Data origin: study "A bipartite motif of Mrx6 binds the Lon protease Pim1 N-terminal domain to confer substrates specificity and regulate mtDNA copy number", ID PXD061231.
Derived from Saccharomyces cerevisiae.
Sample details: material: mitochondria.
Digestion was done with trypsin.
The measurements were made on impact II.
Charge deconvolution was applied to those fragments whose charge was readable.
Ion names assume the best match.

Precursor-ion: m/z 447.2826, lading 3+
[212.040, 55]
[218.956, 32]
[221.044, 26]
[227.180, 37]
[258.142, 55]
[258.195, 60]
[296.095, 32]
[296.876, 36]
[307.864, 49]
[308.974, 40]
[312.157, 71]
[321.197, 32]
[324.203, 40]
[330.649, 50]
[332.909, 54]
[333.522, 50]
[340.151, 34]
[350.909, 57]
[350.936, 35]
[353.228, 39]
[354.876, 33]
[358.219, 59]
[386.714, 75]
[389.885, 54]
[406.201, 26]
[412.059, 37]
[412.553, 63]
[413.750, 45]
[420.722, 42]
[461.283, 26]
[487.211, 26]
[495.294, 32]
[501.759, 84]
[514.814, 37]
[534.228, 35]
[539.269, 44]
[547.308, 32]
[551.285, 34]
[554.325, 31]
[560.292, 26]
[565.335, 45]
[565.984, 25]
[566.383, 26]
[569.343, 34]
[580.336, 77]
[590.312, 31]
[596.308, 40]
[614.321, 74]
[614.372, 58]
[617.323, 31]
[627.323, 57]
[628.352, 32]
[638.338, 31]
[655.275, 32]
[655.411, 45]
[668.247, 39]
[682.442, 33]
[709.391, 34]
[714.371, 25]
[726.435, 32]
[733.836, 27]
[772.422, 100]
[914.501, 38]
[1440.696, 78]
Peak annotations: y5 = 547.308, y7 +PQ = 772.422, y7²⁺ = 386.714, y9²⁺ +KK = 514.814, y2-H2O = 258.142
Candidates, best first:
1) IVVKKPQSLAEK 0.90
Mods: none; Theoretical neutral mass: 1338.8235 Da; Precursor error: +1.9 ppm; Share of listed intensity explained: 11%; Bond coverage: 3 of 11; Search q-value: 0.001; Protein: DnaJ homolog 1, mitochondrial (MDJ1, P35191); Location: 427-438; Taxon: Saccharomyces cerevisiae